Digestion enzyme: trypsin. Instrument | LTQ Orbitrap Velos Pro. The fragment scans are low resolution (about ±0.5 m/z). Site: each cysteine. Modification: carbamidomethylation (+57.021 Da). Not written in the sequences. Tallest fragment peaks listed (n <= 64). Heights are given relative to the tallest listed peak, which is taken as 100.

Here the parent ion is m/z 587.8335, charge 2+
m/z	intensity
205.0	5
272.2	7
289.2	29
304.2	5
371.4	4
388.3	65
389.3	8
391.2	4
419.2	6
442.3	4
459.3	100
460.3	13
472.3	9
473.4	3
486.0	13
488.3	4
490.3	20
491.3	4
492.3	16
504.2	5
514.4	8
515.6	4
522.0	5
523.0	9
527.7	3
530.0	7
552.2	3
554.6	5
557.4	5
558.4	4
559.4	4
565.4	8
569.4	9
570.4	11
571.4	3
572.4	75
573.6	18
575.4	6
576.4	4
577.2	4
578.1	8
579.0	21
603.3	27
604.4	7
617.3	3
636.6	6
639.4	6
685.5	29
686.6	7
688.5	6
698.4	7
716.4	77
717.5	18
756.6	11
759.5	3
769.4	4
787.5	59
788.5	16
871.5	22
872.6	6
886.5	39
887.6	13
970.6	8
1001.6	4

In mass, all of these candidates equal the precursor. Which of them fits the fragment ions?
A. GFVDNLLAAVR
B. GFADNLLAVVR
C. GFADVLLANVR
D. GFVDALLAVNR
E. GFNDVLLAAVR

GFVDALLAVNR, listed as D. In terms of matched b and y ions, the counts are 9 for A, 6 for B, 13 for C, 18 for D and 6 for E.

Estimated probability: 0.99
Interpreted peaks:
ion	m/z
y4	459.3
b7	716.4
y5	572.4
y3	388.3
b8	787.5
b9	886.5
y6	685.5
y2	289.2
b6	603.3
y8	871.5
p-H2O++	579.0
b5	490.3
y5 isotope	573.6
b7 isotope	717.5
b8 isotope	788.5
y4 isotope	460.3
y9++	486.0
b9 isotope	887.6
y7	756.6
b5-H2O	472.3
y9	970.6
y3 isotope	389.3
y2-NH3	272.2
b7-H2O	698.4
y6 isotope	686.6
b6 isotope	604.4
b4	419.2
y8 isotope	872.6
b3	304.2
a4	391.2
b5 isotope	491.3
y4-NH3	442.3
y10++	559.4
b8-H2O	769.4
a8	759.5
b5-H2O isotope	473.4